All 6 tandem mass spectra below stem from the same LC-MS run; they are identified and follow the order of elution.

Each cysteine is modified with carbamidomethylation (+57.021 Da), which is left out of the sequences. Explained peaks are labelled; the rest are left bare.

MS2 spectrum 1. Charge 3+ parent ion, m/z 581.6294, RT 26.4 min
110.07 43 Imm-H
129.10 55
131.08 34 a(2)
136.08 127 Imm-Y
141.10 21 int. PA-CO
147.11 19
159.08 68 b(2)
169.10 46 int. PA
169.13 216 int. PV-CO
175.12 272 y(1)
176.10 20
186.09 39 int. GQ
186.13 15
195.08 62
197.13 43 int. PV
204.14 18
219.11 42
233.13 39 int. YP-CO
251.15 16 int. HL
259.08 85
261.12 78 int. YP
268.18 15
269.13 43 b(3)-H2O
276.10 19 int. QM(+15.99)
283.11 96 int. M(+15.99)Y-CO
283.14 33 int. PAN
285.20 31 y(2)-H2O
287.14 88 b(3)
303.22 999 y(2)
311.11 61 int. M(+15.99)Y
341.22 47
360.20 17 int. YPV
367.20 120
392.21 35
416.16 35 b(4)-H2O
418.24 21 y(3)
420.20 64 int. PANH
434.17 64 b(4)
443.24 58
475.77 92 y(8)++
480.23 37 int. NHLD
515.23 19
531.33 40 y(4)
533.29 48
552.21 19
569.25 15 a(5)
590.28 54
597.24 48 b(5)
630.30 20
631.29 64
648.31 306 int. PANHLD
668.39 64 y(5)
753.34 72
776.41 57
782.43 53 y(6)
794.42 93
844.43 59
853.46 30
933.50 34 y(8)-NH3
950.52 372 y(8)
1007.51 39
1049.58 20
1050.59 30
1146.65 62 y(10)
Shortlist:
1) TGQM(+15.99)YPVPANHLDKR - 99%

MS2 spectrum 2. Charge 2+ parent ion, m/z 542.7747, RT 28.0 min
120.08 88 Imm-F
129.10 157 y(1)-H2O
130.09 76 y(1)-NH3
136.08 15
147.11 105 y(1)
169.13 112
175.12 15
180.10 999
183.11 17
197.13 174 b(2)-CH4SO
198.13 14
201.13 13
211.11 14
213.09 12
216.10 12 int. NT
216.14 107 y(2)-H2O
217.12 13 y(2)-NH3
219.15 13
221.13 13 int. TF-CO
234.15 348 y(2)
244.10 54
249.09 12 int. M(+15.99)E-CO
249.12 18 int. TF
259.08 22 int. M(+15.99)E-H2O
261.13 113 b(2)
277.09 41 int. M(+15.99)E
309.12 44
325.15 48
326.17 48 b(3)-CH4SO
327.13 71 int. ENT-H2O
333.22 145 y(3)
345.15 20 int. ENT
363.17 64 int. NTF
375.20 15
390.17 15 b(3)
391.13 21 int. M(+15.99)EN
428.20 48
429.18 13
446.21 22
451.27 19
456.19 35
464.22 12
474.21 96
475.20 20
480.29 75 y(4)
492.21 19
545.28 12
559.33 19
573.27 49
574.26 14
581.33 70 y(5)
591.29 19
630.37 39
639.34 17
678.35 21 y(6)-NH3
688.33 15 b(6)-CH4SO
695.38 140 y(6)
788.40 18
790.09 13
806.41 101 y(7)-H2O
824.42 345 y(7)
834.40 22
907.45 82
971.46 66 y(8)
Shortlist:
1) LM(+15.99)ENTFVSK - 99%

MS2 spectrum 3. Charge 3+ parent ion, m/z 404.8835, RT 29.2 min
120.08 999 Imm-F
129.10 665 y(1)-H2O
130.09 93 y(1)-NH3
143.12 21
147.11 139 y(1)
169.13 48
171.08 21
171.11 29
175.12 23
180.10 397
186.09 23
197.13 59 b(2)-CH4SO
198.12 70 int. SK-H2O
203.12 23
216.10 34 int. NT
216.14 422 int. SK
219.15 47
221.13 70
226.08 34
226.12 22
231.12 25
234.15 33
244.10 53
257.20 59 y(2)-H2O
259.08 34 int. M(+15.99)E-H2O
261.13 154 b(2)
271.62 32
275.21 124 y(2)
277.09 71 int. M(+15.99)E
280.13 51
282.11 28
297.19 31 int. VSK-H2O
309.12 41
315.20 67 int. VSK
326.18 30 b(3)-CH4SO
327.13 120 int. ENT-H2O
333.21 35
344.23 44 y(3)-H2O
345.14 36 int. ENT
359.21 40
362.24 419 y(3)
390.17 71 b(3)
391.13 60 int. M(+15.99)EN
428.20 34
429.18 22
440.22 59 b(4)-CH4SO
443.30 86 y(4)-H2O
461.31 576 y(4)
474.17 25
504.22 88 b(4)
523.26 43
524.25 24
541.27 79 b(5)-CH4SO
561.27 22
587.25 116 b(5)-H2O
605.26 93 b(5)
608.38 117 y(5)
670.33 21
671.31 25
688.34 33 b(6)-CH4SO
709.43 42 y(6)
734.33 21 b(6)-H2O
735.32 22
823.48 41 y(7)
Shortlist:
1) LM(+15.99)ENTFVSKK - 99%

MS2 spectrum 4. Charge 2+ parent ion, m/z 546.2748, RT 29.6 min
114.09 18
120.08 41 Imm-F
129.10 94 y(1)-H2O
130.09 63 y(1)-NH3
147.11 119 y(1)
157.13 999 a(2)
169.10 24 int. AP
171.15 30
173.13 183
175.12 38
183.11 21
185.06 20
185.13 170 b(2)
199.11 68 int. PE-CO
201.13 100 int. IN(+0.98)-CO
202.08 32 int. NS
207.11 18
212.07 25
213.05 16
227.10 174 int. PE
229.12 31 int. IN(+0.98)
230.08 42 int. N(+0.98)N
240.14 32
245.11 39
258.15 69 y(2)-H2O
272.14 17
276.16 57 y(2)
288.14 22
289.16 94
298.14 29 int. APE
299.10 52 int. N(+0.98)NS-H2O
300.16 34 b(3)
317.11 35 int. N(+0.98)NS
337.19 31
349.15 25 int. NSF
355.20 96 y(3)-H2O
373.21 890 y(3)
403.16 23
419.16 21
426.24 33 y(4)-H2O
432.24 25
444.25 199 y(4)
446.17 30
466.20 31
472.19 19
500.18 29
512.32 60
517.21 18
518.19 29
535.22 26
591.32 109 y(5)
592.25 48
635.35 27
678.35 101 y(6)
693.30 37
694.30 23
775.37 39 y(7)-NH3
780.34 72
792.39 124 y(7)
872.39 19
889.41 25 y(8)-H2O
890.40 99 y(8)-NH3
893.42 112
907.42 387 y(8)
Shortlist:
1) AIN(+0.98)NSFAPEK - 99%

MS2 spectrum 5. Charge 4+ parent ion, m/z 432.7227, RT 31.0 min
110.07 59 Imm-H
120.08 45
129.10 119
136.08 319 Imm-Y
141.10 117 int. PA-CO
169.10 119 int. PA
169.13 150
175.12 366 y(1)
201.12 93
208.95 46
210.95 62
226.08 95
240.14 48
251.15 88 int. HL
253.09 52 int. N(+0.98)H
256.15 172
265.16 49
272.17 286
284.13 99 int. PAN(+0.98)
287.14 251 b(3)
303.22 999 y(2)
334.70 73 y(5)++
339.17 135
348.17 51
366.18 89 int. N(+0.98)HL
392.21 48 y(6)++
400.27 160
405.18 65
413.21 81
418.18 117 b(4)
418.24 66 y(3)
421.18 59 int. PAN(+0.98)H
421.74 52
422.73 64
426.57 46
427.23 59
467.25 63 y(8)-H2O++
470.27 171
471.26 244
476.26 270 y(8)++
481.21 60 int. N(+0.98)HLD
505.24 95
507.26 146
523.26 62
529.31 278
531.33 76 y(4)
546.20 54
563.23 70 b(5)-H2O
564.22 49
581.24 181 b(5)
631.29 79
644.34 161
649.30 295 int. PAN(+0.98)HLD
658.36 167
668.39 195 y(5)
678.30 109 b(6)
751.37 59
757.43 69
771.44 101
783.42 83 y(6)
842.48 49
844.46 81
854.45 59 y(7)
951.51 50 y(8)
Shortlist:
1) TGQMYPVPAN(+0.98)HLDKR - 99%

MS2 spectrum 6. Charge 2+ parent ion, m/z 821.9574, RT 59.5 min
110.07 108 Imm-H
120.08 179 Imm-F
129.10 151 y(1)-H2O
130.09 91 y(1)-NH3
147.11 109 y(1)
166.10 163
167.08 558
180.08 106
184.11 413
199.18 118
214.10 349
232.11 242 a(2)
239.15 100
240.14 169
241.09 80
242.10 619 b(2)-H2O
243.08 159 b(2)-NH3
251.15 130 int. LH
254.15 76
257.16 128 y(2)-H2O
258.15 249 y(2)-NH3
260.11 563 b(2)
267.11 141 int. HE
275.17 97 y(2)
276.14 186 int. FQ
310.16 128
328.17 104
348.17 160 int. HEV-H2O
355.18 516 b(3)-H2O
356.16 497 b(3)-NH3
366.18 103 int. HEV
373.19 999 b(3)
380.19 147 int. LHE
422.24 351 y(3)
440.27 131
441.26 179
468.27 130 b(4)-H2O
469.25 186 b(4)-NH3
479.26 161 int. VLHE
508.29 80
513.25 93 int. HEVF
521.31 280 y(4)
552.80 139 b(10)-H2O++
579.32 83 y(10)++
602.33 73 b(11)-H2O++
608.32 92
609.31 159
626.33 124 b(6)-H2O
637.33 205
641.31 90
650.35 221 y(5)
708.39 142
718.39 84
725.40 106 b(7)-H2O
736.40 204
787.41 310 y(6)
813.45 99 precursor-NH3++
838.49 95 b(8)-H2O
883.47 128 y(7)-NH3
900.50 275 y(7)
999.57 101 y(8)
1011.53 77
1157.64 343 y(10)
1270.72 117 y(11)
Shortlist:
1) QMLIGTVLHEVFQK - 99%

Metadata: The sample originates from Homo sapiens. enzyme=trypsin. MS2 fragmentation method: HCD.